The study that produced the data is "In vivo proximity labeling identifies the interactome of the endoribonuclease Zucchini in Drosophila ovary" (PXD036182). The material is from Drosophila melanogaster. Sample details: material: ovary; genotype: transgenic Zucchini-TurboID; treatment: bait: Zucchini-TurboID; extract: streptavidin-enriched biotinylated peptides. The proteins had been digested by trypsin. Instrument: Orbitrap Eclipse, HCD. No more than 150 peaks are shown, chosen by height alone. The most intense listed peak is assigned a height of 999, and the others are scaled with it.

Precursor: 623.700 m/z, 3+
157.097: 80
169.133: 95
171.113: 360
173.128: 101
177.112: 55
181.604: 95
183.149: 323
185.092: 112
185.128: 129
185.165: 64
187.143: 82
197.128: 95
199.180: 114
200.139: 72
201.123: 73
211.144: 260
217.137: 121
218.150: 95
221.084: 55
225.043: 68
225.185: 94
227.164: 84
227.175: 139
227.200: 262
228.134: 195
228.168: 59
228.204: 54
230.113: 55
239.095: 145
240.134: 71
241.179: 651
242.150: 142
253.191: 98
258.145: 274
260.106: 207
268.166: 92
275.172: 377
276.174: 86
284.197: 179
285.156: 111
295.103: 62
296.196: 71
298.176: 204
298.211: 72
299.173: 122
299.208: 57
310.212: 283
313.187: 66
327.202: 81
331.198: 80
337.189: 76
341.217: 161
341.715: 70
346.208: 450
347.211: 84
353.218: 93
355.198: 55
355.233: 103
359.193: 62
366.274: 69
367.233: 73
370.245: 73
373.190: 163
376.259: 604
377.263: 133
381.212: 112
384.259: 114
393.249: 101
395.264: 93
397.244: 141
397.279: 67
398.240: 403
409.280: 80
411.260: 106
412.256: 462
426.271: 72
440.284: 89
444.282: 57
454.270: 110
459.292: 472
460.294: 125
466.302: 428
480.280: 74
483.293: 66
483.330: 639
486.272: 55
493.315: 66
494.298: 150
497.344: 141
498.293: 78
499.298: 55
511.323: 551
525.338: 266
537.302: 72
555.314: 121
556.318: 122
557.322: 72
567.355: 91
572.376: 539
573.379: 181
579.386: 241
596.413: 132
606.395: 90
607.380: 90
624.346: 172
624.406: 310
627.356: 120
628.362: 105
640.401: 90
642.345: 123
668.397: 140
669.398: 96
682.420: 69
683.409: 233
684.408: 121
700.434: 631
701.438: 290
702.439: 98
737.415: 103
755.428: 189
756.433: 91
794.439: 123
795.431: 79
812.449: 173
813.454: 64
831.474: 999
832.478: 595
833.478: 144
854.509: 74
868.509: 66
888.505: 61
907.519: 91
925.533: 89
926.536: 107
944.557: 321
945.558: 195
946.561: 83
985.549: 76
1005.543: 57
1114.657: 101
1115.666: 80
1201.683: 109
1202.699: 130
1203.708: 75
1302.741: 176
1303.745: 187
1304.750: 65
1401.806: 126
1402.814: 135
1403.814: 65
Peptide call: GISPIVTSGLIMQLLAGAK, 99%
Calculated mass: 1868.0805 Da
Intensity explained: 47%
Bond coverage: 16 of 18
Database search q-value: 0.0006
Observed mass: 1868.078 Da
Termini: one end was not made by the enzyme
Fragment annotation:
mz,ion
171.113,b2
200.139,y2-H2O
201.123,y2-NH3
218.150,y2
240.134,b3-H2O
242.150,internal LAG
258.145,b3
275.172,y3
276.174,y3 13C
284.197,internal GLI
298.176,internal ISP
298.211,internal LLA
310.212,internal PIV
313.187,internal LAGA
327.202,a4
337.189,b4-H2O
346.208,y4
347.211,y4 13C
355.198,b4
355.233,internal QLL
359.193,internal TSGL
373.190,internal IMQ
397.244,internal SPIV
411.260,internal ISPI
426.271,internal QLLA
459.292,y5
460.294,y5 13C
486.272,internal LIMQ
498.293,internal PIVTS
499.298,internal PIVTS 13C
555.314,internal PIVTSG
572.376,y6
573.379,y6 13C
640.401,a7
668.397,b7
669.398,b7 13C
683.409,y7-NH3
684.408,y7-NH3 13C
700.434,y7
701.438,y7 13C
702.439,y7 13C2
737.415,b8-H2O
755.428,b8
756.433,b8 13C
794.439,b9-H2O
812.449,b9
813.454,b9 13C
831.474,y8
832.478,y8 13C
833.478,y8 13C2
907.519,b10-H2O
925.533,b10
944.557,y9
945.558,y9 13C
946.561,y9 13C2
1114.657,y11
1115.666,y11 13C
1302.741,y13
1303.745,y13 13C
1304.750,y13 13C2
1401.806,y14
1402.814,y14 13C
1403.814,y14 13C2